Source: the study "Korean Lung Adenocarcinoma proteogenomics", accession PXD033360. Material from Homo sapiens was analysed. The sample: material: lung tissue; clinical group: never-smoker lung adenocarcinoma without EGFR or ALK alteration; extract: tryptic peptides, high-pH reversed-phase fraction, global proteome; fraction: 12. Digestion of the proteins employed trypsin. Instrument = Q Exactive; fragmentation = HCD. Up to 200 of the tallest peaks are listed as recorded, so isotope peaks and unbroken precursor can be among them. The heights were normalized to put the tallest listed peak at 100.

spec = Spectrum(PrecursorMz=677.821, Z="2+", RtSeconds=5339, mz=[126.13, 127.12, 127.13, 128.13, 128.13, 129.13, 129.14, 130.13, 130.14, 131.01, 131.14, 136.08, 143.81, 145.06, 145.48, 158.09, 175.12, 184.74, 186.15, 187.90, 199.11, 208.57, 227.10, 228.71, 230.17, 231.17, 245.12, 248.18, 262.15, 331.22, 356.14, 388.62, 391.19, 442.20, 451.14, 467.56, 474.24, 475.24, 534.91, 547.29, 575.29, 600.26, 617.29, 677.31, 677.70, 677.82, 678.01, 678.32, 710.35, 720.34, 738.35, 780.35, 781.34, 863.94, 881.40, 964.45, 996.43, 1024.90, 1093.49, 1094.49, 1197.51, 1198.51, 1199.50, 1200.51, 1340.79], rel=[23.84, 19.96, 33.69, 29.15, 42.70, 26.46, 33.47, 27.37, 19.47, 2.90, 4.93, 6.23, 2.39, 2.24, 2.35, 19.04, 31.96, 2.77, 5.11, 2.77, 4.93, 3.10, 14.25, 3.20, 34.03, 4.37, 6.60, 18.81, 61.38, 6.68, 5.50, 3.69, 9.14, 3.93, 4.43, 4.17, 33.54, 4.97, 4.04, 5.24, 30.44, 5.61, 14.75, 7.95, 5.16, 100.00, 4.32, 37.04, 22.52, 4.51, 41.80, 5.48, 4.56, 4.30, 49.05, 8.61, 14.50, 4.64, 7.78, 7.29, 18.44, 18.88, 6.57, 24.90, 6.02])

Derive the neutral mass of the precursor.
1353.627 Da, calculated as (m/z − 1.00728) × 2.

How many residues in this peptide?
Peptide length = 9 residues.

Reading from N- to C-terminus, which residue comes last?
R, that is, arginine.

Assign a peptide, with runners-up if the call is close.
[+229.1629]-EDTYPEESR
ID confidence: almost certain, 99%

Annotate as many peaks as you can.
{"175.12": "y1", "262.15": "y2", "391.19": "y3", "617.29": "y5", "780.35": "y6", "881.40": "y7", "996.43": "y8", "474.24": "b2", "575.29": "b3", "738.35": "b4", "964.45": "b6", "1093.49": "b7", "158.09": "y1-NH3", "245.12": "y2-NH3", "600.26": "y5-NH3", "720.34": "b4-H2O", "331.22": "a1", "547.29": "a3", "710.35": "a4", "677.82": "p++", "199.11": "int PE-CO", "227.10": "int PE", "356.14": "int PEE", "136.08": "imm(Y)", "230.17": "cleaved tag", "126.13": "reporter ion", "127.12": "reporter ion", "127.13": "reporter ion", "128.13": "reporter ion", "128.13": "reporter ion", "129.13": "reporter ion", "129.14": "reporter ion", "130.13": "reporter ion", "130.14": "reporter ion", "131.14": "reporter ion", "231.17": "cleaved tag iso1", "475.24": "b2 iso1", "678.32": "p++ iso1", "1094.49": "b7 iso1"}